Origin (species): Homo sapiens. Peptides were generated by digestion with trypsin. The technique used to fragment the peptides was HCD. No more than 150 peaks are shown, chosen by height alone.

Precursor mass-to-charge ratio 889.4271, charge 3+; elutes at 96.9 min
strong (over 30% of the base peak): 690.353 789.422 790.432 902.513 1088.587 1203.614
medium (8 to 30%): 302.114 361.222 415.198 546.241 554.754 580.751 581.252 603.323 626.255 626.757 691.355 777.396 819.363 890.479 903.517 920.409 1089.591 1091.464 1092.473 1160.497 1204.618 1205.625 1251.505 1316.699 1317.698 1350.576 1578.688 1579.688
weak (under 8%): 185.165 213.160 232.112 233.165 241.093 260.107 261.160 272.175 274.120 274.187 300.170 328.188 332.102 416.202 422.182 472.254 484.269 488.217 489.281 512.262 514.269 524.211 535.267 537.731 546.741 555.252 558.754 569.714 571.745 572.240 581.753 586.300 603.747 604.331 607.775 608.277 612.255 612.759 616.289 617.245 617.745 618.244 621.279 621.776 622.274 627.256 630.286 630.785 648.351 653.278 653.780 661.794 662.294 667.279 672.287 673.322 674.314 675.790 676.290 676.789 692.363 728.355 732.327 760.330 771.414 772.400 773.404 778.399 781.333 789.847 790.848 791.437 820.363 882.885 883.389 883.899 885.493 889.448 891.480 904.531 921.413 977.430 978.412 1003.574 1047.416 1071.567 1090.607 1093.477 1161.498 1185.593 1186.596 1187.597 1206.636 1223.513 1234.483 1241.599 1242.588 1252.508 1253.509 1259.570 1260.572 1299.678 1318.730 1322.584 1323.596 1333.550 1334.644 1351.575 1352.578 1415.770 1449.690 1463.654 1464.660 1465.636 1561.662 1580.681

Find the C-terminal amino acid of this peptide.
Arginine (R)

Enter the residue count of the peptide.
22 residues in total.

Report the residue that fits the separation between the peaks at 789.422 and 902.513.
Here the gap is 113.091, a match for leucine or isoleucine (L/I) with its residue mass of 113.084.

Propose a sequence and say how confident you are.
IFNHC[+57.0215]FTGNC[+57.0215]VIDWLVSNQSVR
Chance of being right: 99%
Also possible: none close

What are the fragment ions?
185.165 [int(VI-CO)] | 213.160 [int(VI)] | 232.112 [int(C[+57.0215]V-CO)] | 233.165 [a2+] | 260.107 [int(C[+57.0215]V)] | 261.160 [b2+] | 272.175 [int(WL-CO)] | 274.120 [int(DW-CO)] | 274.187 [y2+] | 300.170 [int(WL)] | 302.114 [int(DW)] | 328.188 [int(VID)] | 332.102 [int(GNC[+57.0215])] | 361.222 [y3+] | 415.198 [int(IDW)] | 416.202 [int(IDW) isotope] | 472.254 [y4-NH3+] | 484.269 [a4+] | 488.217 [int(C[+57.0215]VID)] | 489.281 [y4+] | 512.262 [b4+] | 514.269 [int(VIDW)] | 537.731 [b9-NH3++] | 546.241 [b9++] | 546.741 [b9++ isotope] | 586.300 [y5-NH3+] | 603.323 [y5+] | 604.331 [y5+ isotope] | 617.245 [b10-H2O++] | 617.745 [b10-NH3++] | 618.244 [b10-NH3++ isotope] | 626.255 [b10++] | 626.757 [b10++ isotope] | 627.256 [b10++ 2nd isotope] | 667.279 [b11-NH3++] | 672.287 [b5+] | 673.322 [y6-NH3+] | 675.790 [b11++] | 676.290 [b11++ isotope] | 676.789 [b11++ 2nd isotope] | 690.353 [y6+] | 691.355 [y6+ isotope] | 692.363 [y6+ 2nd isotope] | 732.327 [b12++] | 771.414 [y7-H2O+] | 772.400 [y7-NH3+] | 773.404 [y7-NH3+ isotope] | 781.333 [b13-NH3++] | 789.422 [y7+] | 789.847 [b13++] | 790.432 [y7+ isotope] | 791.437 [y7+ 2nd isotope] | 819.363 [b6+] | 820.363 [b6+ isotope] | 882.885 [b14++] | 883.389 [b14++ isotope] | 902.513 [y8+] | 903.517 [y8+ isotope] | 920.409 [b7+] | 921.413 [b7+ isotope] | 977.430 [b8+] | 1071.567 [y9-NH3+] | 1088.587 [y9+] | 1089.591 [y9+ isotope] | 1091.464 [b9+] | 1092.473 [b9+ isotope] | 1093.477 [b9+ 2nd isotope] | 1185.593 [y10-H2O+] | 1186.596 [y10-NH3+] | 1187.597 [y10-NH3+ isotope] | 1203.614 [y10+] | 1204.618 [y10+ isotope] | 1223.513 [a10+] | 1234.483 [b10-NH3+] | 1251.505 [b10+] | 1252.508 [b10+ isotope] | 1253.509 [b10+ 2nd isotope] | 1299.678 [y11-NH3+] | 1316.699 [y11+] | 1317.698 [y11+ isotope] | 1322.584 [a11+] | 1323.596 [a11+ isotope] | 1333.550 [b11-NH3+] | 1350.576 [b11+] | 1351.575 [b11+ isotope] | 1352.578 [b11+ 2nd isotope] | 1415.770 [y12+] | 1463.654 [b12+] | 1464.660 [b12+ isotope] | 1561.662 [b13-NH3+] | 1578.688 [b13+] | 1579.688 [b13+ isotope] | 1580.681 [b13+ 2nd isotope]
Likely co-fragmented peptide: GLGTDEDSLIEIIC[+57.0215]SR [z=2] - 422.182 [y3+] | 535.267 [y4+] | 648.351 [y5+] | 777.396 [y6+] | 890.479 [y7+] | 1205.625 [y10+] | 1449.690 [y12+]